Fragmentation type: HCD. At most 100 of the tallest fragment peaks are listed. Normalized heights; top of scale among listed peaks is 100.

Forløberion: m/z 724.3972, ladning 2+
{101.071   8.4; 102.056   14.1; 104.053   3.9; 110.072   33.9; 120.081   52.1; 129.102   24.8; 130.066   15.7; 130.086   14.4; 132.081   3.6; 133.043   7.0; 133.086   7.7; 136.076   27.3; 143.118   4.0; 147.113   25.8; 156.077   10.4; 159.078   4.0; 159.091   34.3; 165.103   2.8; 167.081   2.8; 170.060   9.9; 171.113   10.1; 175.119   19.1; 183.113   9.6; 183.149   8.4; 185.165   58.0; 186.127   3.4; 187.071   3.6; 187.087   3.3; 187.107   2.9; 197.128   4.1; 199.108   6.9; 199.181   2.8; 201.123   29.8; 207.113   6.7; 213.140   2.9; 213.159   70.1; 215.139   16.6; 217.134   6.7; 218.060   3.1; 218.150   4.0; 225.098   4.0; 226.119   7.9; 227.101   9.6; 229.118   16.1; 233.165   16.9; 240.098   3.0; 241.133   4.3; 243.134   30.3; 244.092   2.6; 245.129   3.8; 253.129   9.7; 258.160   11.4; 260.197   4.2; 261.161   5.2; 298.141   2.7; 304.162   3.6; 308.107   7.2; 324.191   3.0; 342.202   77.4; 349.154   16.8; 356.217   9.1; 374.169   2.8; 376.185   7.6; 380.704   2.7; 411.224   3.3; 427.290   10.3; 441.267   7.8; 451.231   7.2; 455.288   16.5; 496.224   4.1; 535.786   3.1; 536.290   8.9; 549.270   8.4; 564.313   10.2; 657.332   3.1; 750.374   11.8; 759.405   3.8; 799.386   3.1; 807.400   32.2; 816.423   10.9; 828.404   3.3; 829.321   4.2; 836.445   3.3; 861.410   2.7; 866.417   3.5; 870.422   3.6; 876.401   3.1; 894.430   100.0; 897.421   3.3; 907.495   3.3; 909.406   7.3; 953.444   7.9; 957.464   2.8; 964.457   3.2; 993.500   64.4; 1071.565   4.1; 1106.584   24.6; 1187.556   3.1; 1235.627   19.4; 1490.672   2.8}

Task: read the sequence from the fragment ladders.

The precursor m/z of 724.3972 at charge 2+ translates to a neutral mass of 1446.780 Da.

From a start of water plus a proton (19.018), the y ions read from the C-terminal end:
y1 175.119: +156.101 = R
y2 304.162: +129.043 = E
y3 451.231: +147.069 = F
y4 564.313: +113.082 = L/I
y 750.374: +186.061 = a gap that fits W, or A + D, or E + G (order open)
y 807.400: +57.026 = G
y 894.430: +87.030 = S
y 993.500: +99.070 = V
y 1106.584: +113.084 = L/I
y 1235.627: +129.043 = E
From the last y ion up to MH+: 212.16 = a gap that fits L/I + V (order open)

From the N-terminus, the b series, with one proton (1.007) as its origin:
b2 213.159: +212.152 = a gap that fits L/I + V (order open)
b3 342.202: +129.043 = E
b4 455.288: +113.086 = L/I

The steps fix [gap 212.152]ELVSG[gap 186.061]LFER, where a mass stands for residues that they leave open. L is written for L/I.

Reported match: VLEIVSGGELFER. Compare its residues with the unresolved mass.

The gap of 212.152 is VL, calculated 212.152.
The gap of 186.061 is GE, calculated 186.064.
Whole peptide: calculated 1446.772 Da, measured 1446.780.

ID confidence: confident
Interpreted peaks:
- y8, 894.430
- b3, 342.202
- b2, 213.159
- y9, 993.500
- a2, 185.165
- F immonium, 120.081
- y7, 807.400
- int(LE), 243.134
- y10, 1106.584
- y11, 1235.627
- y1, 175.119
- int(LF-CO), 233.165
- int(LE-CO), 215.139
- b4, 455.288
- E immonium, 102.056
- y6, 750.374
- a4, 427.290
- y4, 564.313
- int(LEI), 356.217
- y3, 451.231
- int(LF), 261.161
- int(GE-CO), 159.078
- y2, 304.162
- int(GE), 187.071
- b3-H2O, 324.191
- int(VS), 187.107
- int(GGE), 244.092